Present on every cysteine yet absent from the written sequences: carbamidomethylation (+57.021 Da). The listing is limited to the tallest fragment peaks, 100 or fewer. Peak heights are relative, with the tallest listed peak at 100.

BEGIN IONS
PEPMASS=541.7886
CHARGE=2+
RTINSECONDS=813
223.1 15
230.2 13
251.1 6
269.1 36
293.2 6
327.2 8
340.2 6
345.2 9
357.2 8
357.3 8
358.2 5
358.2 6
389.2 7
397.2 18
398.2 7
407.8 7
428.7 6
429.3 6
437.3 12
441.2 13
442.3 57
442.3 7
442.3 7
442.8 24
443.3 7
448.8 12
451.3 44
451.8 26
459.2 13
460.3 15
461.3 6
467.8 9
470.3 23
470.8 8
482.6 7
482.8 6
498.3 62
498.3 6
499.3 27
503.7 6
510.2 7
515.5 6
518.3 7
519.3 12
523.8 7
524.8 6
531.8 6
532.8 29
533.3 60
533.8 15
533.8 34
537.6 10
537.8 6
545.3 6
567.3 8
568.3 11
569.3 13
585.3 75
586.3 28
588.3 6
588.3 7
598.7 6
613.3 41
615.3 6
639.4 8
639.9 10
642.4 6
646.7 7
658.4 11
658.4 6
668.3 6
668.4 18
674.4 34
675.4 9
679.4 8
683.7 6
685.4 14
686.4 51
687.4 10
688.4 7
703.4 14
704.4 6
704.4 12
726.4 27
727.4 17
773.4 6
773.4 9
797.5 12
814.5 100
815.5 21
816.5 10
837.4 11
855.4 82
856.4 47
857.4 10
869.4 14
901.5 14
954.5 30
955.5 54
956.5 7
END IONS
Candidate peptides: {"KVEIDTKSY": "85%", "KVELDTKSY": "15%"}
Elemental formula: C48H79N11O17; Monoisotopic mass: 1081.5655 Da; Cleavages seen: 8 of 8; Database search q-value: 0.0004
Assigned peaks for the first candidate: 251.1 is y2-H2O, 269.1 is y2, 340.2 is b3-NH3, 357.3 is b3, 397.2 is y3, 398.2 is y3 13C, 451.3 is b8++, 470.3 is b4, 498.3 is y4, 532.8 is p-H2O++, 567.3 is b5-H2O, 568.3 is b5-NH3, 585.3 is b5, 586.3 is b5 13C, 613.3 is y5, 658.4 is a6, 668.4 is b6-H2O, 686.4 is b6, 687.4 is b6 13C, 726.4 is y6, 797.5 is b7-NH3, 814.5 is b7, 815.5 is b7 13C, 837.4 is y7-H2O, 855.4 is y7, 856.4 is y7 13C, 901.5 is b8, 954.5 is y8

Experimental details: The sample was taken from Homo sapiens. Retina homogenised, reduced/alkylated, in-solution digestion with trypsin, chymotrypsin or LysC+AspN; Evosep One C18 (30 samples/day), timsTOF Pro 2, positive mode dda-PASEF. Digestion enzyme: chymotrypsin. MS used: timsTOF Pro 2. Fragment m/z values are accurate only to about 0.5.